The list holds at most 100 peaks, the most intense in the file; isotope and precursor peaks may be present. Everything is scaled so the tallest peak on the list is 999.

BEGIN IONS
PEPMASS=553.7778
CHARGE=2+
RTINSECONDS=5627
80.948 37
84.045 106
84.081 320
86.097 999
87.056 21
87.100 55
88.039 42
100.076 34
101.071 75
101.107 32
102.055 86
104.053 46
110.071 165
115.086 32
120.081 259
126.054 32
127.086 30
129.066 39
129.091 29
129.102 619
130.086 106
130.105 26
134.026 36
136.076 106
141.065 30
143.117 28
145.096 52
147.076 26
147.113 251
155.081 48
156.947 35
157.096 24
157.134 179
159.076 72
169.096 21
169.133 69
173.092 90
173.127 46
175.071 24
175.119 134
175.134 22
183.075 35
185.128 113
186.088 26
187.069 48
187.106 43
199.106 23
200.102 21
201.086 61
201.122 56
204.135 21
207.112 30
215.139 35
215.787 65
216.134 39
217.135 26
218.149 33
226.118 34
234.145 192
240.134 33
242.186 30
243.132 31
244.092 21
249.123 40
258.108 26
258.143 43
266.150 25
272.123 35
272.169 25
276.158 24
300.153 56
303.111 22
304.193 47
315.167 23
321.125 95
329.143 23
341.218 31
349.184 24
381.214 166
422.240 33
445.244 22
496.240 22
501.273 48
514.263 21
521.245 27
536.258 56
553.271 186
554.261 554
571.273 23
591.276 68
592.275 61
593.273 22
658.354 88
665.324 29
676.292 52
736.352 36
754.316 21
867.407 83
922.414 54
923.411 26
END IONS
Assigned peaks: y1 +K 147.113; y3 +FQ 422.240; y5 +EN 665.324; y6 +A 736.352; y8 +DA 922.414; b2 +LA 185.128; b3 +D 300.153; b6 +AAE 571.273; y1-H2O 129.102; y1-NH3 130.086; y2-NH3 258.143; a2 157.134; internal-ADA 258.108; internal-AAE 272.123; internal-ADAA 329.143; imm E-H2O 84.045; imm K-NH3 84.081; imm L/I 86.097; imm N 87.056; imm D 88.039; imm Q 101.071; imm K 101.107; imm E 102.055; imm F 120.081; imm L/I isotope 87.100; y1-H2O isotope 130.105; y8 isotope 923.411
ID: LADAAENFQK
Estimated confidence: high
PTMs: none | Elemental formula: C48H75N13O17 | Calculated monoisotopic mass: 1105.5404 Da | Cleavages seen: 7 of 9 | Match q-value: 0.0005 | Precursor neutral mass: 1105.541 Da

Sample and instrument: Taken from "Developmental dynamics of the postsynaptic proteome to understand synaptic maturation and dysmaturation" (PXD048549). Organisms in this study: Callithrix jacchus and Mus musculus. Recorded for this sample: health: normal; time: adult; extract: postsynaptic density fraction. Proteins were subjected to digestion with trypsin. The mass spectrometer used was Q Exactive HF-X, with HCD as the fragmentation method.